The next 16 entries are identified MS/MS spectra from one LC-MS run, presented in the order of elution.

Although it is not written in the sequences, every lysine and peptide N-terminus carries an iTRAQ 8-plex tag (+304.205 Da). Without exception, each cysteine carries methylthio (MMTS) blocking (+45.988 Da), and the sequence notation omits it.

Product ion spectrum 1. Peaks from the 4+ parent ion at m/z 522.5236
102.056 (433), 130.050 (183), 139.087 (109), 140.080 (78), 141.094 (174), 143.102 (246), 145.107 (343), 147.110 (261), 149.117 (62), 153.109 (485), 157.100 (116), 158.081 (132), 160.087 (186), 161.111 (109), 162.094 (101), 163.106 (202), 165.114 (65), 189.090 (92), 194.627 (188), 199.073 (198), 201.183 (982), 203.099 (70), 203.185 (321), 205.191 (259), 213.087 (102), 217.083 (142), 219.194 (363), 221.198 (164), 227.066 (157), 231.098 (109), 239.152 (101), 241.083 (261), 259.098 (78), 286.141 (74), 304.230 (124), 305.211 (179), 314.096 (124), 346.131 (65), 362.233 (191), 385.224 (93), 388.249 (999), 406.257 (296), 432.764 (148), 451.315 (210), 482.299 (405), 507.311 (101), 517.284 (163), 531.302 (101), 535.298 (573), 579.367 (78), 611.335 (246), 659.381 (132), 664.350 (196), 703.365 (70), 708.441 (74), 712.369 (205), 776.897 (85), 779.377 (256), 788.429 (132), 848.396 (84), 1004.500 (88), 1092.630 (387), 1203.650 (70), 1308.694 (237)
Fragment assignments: 451.315 y1, 579.367 y2, 432.764 y4²⁺, 482.299 y5²⁺, 1092.630 y6, 611.335 y7²⁺, 1308.694 y8, 712.369 y9²⁺, 776.897 y10²⁺, 406.257 b1, 535.298 b2, 664.350 b3, 779.377 b4, 1203.650 y7-H2O, 703.365 y9-H2O²⁺, 517.284 b2-H2O, 848.396 b5-H2O, 507.311 a2, 102.056 imm E, 305.211 tag ion
Top candidate: TEEDSEEVREQK
Posterior probability: 0.99
Molecular formula: C72[13C]14H143N23[15N]2O34
From protein: Hsp90 co-chaperone Cdc37 (CDC37, Q16543)

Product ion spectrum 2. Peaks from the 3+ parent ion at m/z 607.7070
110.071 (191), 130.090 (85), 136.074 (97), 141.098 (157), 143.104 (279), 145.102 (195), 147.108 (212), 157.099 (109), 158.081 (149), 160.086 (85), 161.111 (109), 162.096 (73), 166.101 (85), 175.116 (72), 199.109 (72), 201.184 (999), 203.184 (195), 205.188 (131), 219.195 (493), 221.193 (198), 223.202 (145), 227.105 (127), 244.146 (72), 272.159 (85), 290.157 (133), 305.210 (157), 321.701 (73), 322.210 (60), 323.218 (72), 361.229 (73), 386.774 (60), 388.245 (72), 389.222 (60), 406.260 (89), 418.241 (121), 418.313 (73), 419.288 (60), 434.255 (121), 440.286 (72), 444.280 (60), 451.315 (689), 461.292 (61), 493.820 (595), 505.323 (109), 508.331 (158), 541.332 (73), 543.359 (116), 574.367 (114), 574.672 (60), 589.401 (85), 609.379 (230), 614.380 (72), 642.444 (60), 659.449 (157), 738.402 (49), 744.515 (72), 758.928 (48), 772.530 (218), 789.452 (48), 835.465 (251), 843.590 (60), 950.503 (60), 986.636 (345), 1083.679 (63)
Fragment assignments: 451.315 y1, 508.331 y2, 609.379 y3, 835.465 y5, 418.241 y5²⁺, 950.503 y6, 659.449 b3, 772.530 b4, 386.774 b4²⁺, 986.636 b6, 493.820 b6²⁺, 1083.679 b7, 543.359 b2-NH3, 305.210 tag ion
Top candidate: RVVIVDPETGK
Posterior probability: 0.99
Molecular formula: C67[13C]14H141N21[15N]2O23
From protein: Plectin (PLEC, Q15149)

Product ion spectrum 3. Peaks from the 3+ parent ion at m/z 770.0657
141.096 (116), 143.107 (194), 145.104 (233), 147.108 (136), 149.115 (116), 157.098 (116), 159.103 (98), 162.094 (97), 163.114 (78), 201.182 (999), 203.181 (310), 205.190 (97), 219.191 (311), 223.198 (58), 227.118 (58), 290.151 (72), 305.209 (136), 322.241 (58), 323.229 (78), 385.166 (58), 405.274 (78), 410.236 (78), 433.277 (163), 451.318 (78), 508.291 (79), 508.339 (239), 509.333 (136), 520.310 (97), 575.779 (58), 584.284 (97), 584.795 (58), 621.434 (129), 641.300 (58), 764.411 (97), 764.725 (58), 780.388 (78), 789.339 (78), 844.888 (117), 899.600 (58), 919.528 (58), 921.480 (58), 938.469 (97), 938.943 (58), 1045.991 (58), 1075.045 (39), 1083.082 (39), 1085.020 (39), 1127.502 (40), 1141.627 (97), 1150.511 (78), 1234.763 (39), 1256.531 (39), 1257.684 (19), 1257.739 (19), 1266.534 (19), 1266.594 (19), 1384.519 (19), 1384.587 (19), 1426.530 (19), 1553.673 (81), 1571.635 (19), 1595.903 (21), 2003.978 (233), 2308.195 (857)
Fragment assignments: 451.318 y1, 508.339 y2, 621.434 y3, 1141.627 y7, 764.411 y10²⁺, 938.469 y14²⁺, 433.277 b1, 520.310 b2, 584.284 b8²⁺, 641.300 b9²⁺, 1150.511 b8-NH3, 575.779 b8-NH3²⁺, 405.274 a1, 2308.195 p
Top candidate: QSSSSRDDNMFQIGK
Posterior probability: 0.99
Molecular formula: C82[13C]14H158N28[15N]2O33S
From protein: Activated RNA polymerase II transcriptional coactivator p15 (SUB1, P53999)

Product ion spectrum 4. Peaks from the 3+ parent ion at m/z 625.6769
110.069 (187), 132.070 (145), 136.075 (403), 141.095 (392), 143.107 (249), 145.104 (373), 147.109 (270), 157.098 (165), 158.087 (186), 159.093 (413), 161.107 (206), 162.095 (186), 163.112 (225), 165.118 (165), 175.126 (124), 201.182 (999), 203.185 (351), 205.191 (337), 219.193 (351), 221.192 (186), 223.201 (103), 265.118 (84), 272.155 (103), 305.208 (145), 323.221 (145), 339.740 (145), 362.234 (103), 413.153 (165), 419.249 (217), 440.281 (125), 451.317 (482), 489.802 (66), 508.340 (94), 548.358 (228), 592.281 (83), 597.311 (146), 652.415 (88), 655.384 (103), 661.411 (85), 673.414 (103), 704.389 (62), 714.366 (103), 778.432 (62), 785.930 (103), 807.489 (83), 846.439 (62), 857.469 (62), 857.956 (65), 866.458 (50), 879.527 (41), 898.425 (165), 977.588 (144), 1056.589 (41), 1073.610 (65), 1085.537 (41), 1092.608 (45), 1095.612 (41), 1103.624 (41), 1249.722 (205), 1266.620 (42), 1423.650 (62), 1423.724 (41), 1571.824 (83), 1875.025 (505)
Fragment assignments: 451.317 y1, 807.489 y4, 977.588 y6, 1092.608 y7, 704.389 y9²⁺, 597.311 b2, 898.425 b4, 440.281 a1, 136.075 imm Y, 159.093 imm W, 305.208 tag ion
Top candidate: YEWDVAEARK
Posterior probability: 0.95
Molecular formula: C71[13C]14H131N21[15N]2O24
From protein: Elongation factor 2 (EEF2, P13639)

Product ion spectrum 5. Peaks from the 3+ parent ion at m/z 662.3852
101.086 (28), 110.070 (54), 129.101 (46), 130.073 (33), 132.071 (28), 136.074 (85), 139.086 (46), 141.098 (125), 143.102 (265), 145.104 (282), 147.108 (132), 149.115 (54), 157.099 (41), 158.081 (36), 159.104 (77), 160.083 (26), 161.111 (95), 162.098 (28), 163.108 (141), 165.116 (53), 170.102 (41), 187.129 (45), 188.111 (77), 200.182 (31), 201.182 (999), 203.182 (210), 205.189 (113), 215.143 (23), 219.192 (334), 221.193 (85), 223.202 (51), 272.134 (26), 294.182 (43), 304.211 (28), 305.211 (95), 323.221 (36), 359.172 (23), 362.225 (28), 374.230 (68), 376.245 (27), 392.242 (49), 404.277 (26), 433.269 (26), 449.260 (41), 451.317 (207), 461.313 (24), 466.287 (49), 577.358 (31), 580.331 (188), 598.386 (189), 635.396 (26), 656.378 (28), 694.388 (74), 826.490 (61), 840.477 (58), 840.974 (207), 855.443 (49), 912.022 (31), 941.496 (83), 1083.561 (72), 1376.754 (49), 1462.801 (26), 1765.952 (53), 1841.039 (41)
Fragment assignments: 451.317 y1, 598.386 y2, 826.490 y4, 392.242 b1, 449.260 b2, 580.331 b5²⁺, 694.388 b7²⁺, 656.378 p-H2O³⁺, 136.074 imm Y, 305.211 tag ion
Top candidate: SGKYDLDFK
Posterior probability: 0.99
Molecular formula: C70[13C]21H145N20[15N]3O25
From protein: Alpha-enolase (ENO1, P06733)

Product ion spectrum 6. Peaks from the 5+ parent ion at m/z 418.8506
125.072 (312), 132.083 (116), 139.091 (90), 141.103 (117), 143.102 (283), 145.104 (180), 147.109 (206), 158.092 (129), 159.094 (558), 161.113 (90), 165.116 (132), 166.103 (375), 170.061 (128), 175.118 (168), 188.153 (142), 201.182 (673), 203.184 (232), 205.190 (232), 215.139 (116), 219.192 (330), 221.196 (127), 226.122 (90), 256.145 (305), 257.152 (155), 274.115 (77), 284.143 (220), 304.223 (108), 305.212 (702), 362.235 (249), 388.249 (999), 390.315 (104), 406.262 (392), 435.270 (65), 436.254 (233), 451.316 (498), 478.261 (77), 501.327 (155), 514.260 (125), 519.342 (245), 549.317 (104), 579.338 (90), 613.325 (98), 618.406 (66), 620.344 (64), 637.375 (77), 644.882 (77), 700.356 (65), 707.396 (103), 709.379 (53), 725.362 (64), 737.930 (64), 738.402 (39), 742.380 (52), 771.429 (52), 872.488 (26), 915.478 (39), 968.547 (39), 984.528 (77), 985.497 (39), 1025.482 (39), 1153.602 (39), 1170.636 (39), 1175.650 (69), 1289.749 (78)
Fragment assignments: 451.316 y1, 388.249 y4²⁺, 1175.650 y7, 644.882 y8²⁺, 737.930 y9²⁺, 406.262 b1, 519.342 b2, 579.338 y7-H2O²⁺, 501.327 b2-H2O, 514.260 int(LEDR), 159.094 imm W, 305.212 tag ion
Top candidate: TIPWLEDRVPQK
Posterior probability: 0.99
Molecular formula: C82[13C]14H156N24[15N]2O25
From protein: Alpha-actinin-4 (ACTN4, O43707)

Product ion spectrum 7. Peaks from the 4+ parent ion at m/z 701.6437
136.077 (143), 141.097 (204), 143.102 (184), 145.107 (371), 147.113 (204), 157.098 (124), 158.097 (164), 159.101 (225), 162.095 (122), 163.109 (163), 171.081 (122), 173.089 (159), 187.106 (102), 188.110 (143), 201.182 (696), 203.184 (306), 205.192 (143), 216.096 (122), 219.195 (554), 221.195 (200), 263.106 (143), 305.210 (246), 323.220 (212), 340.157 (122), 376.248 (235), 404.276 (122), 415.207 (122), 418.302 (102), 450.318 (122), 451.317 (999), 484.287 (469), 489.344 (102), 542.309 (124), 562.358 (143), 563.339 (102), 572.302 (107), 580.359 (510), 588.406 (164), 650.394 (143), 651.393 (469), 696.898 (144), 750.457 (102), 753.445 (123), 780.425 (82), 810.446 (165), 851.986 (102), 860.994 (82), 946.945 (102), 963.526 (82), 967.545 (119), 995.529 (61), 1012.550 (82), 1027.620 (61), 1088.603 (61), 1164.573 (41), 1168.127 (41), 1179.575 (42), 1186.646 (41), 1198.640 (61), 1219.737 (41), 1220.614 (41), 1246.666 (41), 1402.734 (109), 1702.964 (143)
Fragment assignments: 451.317 y1, 580.359 y2, 651.393 y3, 750.457 y4, 1012.550 y6, 542.309 y7²⁺, 484.287 b3²⁺, 696.898 b7²⁺, 753.445 b8²⁺, 860.994 b10²⁺, 562.358 y2-H2O, 563.339 y2-NH3, 995.529 y6-NH3, 1702.964 b10-H2O, 851.986 b10-H2O²⁺, 1168.127 b16-H2O²⁺, 305.210 tag ion
Top candidate: KDDPLTNLNTAFDVAEK
Posterior probability: 0.99
Molecular formula: C103[13C]21H203N30[15N]3O39
From protein: Alpha-actinin-1 (ACTN1, P12814)

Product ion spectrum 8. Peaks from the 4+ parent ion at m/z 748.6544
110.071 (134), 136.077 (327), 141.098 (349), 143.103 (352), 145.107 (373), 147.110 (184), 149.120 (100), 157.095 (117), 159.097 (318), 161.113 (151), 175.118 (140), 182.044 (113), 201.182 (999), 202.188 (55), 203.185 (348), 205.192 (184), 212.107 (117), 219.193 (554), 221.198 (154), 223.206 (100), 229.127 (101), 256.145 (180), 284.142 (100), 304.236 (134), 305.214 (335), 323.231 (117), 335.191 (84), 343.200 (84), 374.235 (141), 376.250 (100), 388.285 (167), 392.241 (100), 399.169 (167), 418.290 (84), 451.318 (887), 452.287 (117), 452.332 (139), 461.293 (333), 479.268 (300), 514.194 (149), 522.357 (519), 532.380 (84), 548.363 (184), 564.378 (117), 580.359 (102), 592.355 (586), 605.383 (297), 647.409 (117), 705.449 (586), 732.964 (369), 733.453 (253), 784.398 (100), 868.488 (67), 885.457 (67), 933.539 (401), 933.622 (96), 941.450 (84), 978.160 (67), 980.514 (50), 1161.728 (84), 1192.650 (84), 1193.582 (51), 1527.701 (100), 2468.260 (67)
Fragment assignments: 451.318 y1, 522.357 y2, 885.457 y5, 1527.701 y10, 980.514 y11²⁺, 392.241 b1, 479.268 b2, 592.355 b3, 705.449 b4, 933.539 b6, 732.964 b8²⁺, 514.194 int(PWDD), 305.214 tag ion
Top candidate: SSILLDVKPWDDETDM(ox)AK
Posterior probability: 0.99
Molecular formula: C111[13C]21H215N30[15N]3O42S
From protein: Elongation factor 1-beta (EEF1B2, P24534)

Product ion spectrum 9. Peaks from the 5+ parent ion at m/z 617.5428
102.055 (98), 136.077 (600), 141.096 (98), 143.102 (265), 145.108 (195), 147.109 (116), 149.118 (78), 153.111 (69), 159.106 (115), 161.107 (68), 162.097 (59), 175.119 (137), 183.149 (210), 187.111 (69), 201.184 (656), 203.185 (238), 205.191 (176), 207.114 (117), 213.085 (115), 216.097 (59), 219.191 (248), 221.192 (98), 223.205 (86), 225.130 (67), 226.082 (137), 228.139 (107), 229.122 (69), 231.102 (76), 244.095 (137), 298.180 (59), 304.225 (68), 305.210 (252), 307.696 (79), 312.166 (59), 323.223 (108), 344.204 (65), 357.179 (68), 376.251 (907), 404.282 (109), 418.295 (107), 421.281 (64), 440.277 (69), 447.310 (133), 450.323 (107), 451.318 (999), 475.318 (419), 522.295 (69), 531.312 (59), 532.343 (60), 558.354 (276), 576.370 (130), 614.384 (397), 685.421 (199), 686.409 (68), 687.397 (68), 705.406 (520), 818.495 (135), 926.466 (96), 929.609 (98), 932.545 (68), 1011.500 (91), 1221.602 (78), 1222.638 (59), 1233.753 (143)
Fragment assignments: 451.318 y1, 614.384 y2, 307.696 y2²⁺, 685.421 y3, 376.251 b1, 475.318 b2, 576.370 b3, 705.406 b4, 818.495 b5, 932.545 b6, 558.354 b3-H2O, 687.397 b4-H2O, 216.097 int(NE-CO), 226.082 int(NE-H2O), 244.095 int(NE), 357.179 int(ELN), 102.055 imm E, 136.077 imm Y
Top candidate: AVTELNEPLSNEDRNLLSVAYK
Posterior probability: 0.90
Molecular formula: C121[13C]14H223N35[15N]2O44
From protein: 14-3-3 protein eta (YWHAH, Q04917)

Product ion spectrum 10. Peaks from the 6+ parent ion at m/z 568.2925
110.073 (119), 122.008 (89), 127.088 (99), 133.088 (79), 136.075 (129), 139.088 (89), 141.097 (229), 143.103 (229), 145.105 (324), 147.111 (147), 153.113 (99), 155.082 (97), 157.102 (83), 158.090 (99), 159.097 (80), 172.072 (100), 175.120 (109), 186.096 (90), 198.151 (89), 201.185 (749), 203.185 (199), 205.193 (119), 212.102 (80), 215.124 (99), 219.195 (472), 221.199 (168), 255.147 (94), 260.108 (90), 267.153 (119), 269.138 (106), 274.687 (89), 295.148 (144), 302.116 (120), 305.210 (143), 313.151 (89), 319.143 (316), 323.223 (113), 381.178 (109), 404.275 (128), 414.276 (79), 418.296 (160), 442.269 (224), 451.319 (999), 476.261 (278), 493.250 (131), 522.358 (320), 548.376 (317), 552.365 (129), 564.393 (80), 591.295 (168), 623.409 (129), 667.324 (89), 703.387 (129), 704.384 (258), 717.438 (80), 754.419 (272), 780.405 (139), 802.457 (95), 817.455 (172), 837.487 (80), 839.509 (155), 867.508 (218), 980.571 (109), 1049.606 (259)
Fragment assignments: 451.319 y1, 522.358 y2, 623.409 y3, 442.269 b1, 754.419 b5, 867.508 b6, 980.571 b7, 1049.606 b8-H2O, 414.276 a1, 839.509 a6, 212.102 int(GPG), 313.151 int(PNT), 110.073 imm H
Top candidate: HTGPGILSM(ox)ANAGPNTNGSQFFICTAK
Posterior probability: 0.90
Molecular formula: C133[13C]14H234N40[15N]2O44S3
From protein: Peptidyl-prolyl cis-trans isomerase A (PPIA, P62937)

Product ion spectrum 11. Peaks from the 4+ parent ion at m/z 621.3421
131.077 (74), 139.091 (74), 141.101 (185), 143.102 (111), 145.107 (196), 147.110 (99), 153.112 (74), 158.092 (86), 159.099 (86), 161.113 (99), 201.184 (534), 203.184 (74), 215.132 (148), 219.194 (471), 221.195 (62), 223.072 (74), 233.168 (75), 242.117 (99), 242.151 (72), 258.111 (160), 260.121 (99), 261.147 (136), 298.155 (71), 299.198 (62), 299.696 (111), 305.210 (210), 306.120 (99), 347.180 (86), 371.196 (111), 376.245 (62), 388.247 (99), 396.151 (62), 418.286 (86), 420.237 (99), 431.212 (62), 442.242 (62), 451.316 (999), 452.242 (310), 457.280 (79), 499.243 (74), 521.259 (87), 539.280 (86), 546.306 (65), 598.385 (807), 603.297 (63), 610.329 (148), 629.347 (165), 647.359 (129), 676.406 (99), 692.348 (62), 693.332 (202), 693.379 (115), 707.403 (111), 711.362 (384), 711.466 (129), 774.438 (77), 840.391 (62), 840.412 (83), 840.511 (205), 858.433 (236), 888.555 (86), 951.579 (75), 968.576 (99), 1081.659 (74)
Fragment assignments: 451.316 y1, 598.385 y2, 299.696 y2²⁺, 711.466 y3, 840.511 y4, 968.576 y5, 1081.659 y6, 452.242 b1, 539.280 b2, 711.362 b4, 858.433 b5, 840.412 b5-H2O, 260.121 int(SAT), 305.210 tag ion
Top candidate: M(ox)SATFIGNSTAIQELFK
Posterior probability: 0.90
Competing matches: M(ox)ASTFIGNSTAIQELFK, probability 0.05
The fragments do not clearly separate these candidates.
Molecular formula: C97[13C]14H180N26[15N]2O33S

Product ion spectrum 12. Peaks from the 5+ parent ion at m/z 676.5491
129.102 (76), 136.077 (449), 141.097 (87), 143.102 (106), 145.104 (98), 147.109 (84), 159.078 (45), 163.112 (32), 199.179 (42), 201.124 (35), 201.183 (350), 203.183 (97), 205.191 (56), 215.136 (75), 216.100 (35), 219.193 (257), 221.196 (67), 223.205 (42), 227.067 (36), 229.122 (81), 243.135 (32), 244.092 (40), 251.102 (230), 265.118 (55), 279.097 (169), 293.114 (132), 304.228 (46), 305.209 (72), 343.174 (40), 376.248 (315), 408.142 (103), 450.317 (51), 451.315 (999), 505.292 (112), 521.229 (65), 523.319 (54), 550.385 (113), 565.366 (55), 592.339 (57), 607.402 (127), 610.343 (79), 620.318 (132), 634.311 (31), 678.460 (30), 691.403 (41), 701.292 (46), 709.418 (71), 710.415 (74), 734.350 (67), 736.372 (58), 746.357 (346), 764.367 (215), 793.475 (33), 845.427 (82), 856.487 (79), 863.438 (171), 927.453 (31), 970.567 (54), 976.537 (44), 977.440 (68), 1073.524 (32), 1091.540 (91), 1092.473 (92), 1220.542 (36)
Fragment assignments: 451.315 y1, 550.385 y2, 607.402 y3, 793.475 y5, 376.248 b1, 505.292 b2, 620.318 b3, 764.367 b5, 863.438 b6, 976.537 b7, 1091.540 b8, 746.357 b5-H2O, 845.427 b6-H2O, 1073.524 b8-H2O, 736.372 a5, 243.135 int(EL), 244.092 int(DQ), 251.102 int(DY-CO), 265.118 int(YE-CO), 279.097 int(DY), 293.114 int(YE), 343.174 int(DAR), 408.142 int(DYE), 136.077 imm Y, 305.209 tag ion
Top candidate: AEDGSVIDYELIDQDARDLYDAGVK
Posterior probability: 0.90
Molecular formula: C133[13C]14H232N36[15N]2O52
From protein: Annexin A2 (ANXA2, P07355)

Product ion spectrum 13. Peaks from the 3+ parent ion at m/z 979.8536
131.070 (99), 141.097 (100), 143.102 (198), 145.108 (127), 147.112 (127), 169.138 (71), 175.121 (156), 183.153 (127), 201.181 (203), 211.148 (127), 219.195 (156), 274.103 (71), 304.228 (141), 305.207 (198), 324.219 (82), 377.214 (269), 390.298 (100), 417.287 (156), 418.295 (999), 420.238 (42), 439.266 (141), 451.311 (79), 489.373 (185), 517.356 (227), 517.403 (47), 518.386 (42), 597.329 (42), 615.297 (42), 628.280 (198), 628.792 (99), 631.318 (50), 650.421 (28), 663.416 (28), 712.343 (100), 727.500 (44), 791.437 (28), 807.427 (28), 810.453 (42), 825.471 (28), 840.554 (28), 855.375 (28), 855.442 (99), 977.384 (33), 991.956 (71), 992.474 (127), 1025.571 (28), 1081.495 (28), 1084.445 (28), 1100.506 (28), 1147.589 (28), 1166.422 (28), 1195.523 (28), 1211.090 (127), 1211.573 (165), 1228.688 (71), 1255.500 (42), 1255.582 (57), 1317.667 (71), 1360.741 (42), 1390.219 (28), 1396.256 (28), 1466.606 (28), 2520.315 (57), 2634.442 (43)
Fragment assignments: 175.121 y1, 377.214 y3, 1255.582 y11, 628.280 y11²⁺, 855.442 y15²⁺, 991.956 y18²⁺, 1211.090 y22²⁺, 418.295 b1, 517.356 b2, 727.500 b4, 1228.688 b9, 631.318 y5-NH3, 390.298 a1, 489.373 a2, 274.103 int(DTG)
Top candidate: LVPLLDTGDIIIDGGNSEYRDTTR
Posterior probability: 0.90
Molecular formula: C120[13C]7H209N34[15N]O44
From protein: 6-phosphogluconate dehydrogenase, decarboxylating (PGD, P52209)

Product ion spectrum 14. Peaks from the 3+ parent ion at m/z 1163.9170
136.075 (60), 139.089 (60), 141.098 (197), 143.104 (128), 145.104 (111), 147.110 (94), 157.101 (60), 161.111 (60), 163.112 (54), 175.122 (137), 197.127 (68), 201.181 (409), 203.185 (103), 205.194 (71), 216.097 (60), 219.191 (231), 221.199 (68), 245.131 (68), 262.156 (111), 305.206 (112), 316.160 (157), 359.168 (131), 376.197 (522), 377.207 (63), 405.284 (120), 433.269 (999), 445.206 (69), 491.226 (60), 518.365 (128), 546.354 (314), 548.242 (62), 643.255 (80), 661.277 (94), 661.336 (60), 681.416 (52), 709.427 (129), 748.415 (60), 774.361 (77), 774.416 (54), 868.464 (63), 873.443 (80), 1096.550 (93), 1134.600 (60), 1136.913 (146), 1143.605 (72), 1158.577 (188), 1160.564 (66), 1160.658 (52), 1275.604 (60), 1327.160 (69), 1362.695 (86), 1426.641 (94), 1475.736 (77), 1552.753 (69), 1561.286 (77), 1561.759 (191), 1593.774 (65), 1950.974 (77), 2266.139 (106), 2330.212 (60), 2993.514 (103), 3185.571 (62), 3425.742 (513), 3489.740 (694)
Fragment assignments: 175.122 y1, 262.156 y2, 376.197 y3, 491.226 y4, 1426.641 y13, 433.269 b1, 546.354 b2, 709.427 b3, 1096.550 b6, 868.464 b11²⁺, 1950.974 b13, 2266.139 b16, 359.168 y3-NH3, 873.443 y8-CH4SO, 1475.736 y14-CH4SO, 2330.212 y21-CH4SO, 405.284 a1, 518.365 a2, 681.416 a3, 3489.740 p, 136.075 imm Y
Top candidate: QLYEEEIRELQSQISDTSVVLSM(ox)DNSR
Posterior probability: 0.90
Molecular formula: C139[13C]7H241N40[15N]O55S
From protein: Keratin, type II cytoskeletal 8 (KRT8, P05787)

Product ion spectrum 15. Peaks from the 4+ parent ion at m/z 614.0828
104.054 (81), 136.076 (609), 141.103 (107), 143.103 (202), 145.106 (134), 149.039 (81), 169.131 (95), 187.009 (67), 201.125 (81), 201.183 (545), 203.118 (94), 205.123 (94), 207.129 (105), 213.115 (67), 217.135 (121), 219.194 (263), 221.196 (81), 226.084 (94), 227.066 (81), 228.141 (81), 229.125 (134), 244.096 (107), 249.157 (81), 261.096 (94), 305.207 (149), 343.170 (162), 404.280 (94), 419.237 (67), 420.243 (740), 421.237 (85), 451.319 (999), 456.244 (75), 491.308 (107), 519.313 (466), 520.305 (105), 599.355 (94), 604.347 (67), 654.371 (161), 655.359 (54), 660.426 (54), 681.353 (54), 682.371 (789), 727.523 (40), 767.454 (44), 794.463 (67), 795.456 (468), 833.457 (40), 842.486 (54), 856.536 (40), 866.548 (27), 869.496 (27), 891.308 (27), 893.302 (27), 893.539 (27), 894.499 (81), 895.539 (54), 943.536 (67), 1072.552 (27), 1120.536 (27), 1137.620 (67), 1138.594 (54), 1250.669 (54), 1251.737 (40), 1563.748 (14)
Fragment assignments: 451.319 y1, 842.486 y4, 943.536 y5, 420.243 b1, 519.313 b2, 682.371 b3, 795.456 b4, 1137.620 b7, 1250.669 b8, 491.308 a2, 654.371 a3, 456.244 int(IVQD), 104.054 imm M, 136.076 imm Y
Top candidate: DVYIVQDLMETDLYK
Posterior probability: 0.99
Molecular formula: C97[13C]14H177N23[15N]2O34S

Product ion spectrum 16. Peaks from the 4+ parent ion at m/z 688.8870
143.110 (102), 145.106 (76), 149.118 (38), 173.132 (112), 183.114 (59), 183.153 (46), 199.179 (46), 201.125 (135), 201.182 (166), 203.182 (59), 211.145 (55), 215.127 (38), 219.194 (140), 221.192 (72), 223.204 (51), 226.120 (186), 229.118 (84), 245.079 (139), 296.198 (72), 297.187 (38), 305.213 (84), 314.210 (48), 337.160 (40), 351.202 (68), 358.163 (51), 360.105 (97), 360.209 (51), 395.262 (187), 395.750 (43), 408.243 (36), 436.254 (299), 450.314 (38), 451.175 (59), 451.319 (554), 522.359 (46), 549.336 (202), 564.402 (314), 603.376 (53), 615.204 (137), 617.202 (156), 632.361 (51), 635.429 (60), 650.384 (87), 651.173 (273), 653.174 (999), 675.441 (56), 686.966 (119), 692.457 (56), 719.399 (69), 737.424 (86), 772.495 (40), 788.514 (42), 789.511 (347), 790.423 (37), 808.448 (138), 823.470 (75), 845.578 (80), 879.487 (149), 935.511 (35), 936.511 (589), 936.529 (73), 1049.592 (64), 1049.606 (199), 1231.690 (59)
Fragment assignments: 451.319 y1, 564.402 y2, 692.457 y3, 789.511 y4, 395.262 y4²⁺, 436.254 b1, 549.336 b2, 650.384 b3, 737.424 b4, 808.448 b5, 879.487 b6, 936.511 b7, 1049.592 b8, 675.441 y3-NH3, 772.495 y4-NH3, 719.399 b4-H2O, 1231.690 b10-H2O, 183.114 int(IS-H2O), 201.125 int(IS), 226.120 int(PQ), 229.118 int(LD), 245.079 int(DE), 296.198 int(IIS-H2O), 314.210 int(IIS), 358.163 int(LDE), 360.105 int(DED), 305.213 tag ion
Top candidate: MITSAAGIISLLDEDEPQLK
Posterior probability: 0.99
Molecular formula: C107[13C]14H206N28[15N]2O39S
From protein: 26S proteasome non-ATPase regulatory subunit 1 (PSMD1, Q99460)

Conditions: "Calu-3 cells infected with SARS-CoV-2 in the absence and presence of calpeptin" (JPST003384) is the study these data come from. Source organism: Homo sapiens. The study examines how the proteome of the human lung adenocarcinoma cell line Calu-3 changes on SARS-CoV-2 infection. Infection was done with and without calpeptin, a cysteine protease inhibitor that acts on the viral protease Mpro and on host cathepsin L and calpain. Each sample was fractionated, apparently by cation exchange, and the fractions were analysed by LC-MS/MS. Cell lysate proteins digested and fractionated (apparently cation exchange, CEX fractions); 85 min LC gradient on a TripleTOF 5600. Sample details: strain: Calu-3; material: cells. The digest was prepared with trypsin. Source instrument: TripleTOF 5600.